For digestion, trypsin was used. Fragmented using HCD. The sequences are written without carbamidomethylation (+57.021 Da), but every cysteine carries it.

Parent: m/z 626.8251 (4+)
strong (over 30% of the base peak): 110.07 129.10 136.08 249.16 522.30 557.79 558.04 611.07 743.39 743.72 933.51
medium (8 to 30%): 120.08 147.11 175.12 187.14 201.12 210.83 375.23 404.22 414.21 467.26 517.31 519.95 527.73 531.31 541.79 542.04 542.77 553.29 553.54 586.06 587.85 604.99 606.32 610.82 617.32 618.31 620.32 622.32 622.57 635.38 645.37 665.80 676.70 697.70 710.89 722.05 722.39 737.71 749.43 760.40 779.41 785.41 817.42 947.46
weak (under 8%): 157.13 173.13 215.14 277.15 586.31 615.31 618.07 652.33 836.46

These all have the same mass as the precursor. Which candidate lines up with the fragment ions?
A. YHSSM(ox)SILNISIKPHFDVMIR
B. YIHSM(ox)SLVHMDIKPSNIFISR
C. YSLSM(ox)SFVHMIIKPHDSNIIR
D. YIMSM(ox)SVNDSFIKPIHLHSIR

B, namely YIHSM(ox)SLVHMDIKPSNIFISR.

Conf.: secure, 99%
Peak annotations:
558.04 → y19++++ M+1
557.79 → y19++++
522.30 → y4
110.07 → imm. H
249.16 → a2
933.51 → y8
743.72 → y19+++ M+1
136.08 → imm. Y
743.39 → y19+++
779.41 → y13++
519.95 → y13+++
710.89 → y12++
375.23 → y3
120.08 → imm. F
622.57 → parent-NH3++++
414.21 → b3
175.12 → y1
467.26 → y8++
697.70 → y18+++
586.06 → y20++++
645.37 → y11++
531.31 → y9++
587.85 → y10++
635.38 → y5
622.32 → parent-H2O++++
749.43 → y6
201.12 → internal SL
665.80 → b11++
542.77 → b9++
947.46 → b8
586.31 → y20++++ M+1
173.13 → internal SL-CO
277.15 → b2
836.46 → y7